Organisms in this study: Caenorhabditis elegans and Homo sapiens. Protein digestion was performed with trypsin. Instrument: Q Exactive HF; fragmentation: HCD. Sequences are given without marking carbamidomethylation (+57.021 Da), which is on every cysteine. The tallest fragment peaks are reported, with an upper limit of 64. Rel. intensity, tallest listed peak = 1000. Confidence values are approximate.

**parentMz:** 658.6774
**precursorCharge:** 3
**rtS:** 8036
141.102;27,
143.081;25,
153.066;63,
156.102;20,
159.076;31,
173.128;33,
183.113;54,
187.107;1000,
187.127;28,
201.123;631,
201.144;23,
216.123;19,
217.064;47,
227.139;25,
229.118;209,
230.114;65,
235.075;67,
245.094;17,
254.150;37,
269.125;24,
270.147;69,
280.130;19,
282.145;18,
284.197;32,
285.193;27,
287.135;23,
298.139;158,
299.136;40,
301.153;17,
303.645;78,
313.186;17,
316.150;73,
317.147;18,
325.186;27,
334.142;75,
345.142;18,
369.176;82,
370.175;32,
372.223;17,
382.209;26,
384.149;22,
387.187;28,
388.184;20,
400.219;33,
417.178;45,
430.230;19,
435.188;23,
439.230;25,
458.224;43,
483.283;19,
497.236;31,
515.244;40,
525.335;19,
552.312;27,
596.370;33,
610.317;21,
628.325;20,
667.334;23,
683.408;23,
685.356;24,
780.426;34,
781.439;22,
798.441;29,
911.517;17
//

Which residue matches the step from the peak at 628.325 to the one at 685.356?
The gap equals 57.031 and corresponds to glycine (G), which has a residue mass of 57.021.

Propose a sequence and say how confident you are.
DLSAAGIGLLAAATQSLSM[Oxidation]PA (99%)

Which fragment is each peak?
- 187.11: y2 +PA
- 334.14: y3 +M[Oxidation]
- 229.12: b2 +DL
- 316.15: b3 +S
- 387.19: b4 +A
- 458.22: b5 +A
- 515.24: b6 +G
- 628.33: b7 +I
- 685.36: b8 +G
- 798.44: b9 +L
- 911.52: b10 +L
- 270.15: y3-CH4SO
- 298.14: b3-H2O
- 369.18: b4-H2O
- 497.24: b6-H2O
- 610.32: b7-H2O
- 667.33: b8-H2O
- 780.43: b9-H2O
- 201.12: a2
- 430.23: a5
- 143.08: internal-AA
- 159.08: internal-SA
- 217.06: internal-SM[Oxidation]-H2O
- 230.11: internal-TQ
- 235.08: internal-SM[Oxidation]
- 245.09: internal-M[Oxidation]P
- 284.20: internal-IGL
- 287.14: internal-SAAG
- 299.14: internal-TQS-H2O
- 313.19: internal-AAGI
- 317.15: internal-TQS
- 388.18: internal-ATQS
- 435.19: internal-SLSM[Oxidation]

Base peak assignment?
It is y2 at m/z 187.107: the last 2 residues (PA), charge 1+.

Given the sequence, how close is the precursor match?
Theory gives m/z 658.6786; the error is then -1.8 ppm.

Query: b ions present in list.
b2, b3, b4, b5, b6, b7, b8, b9 and b10.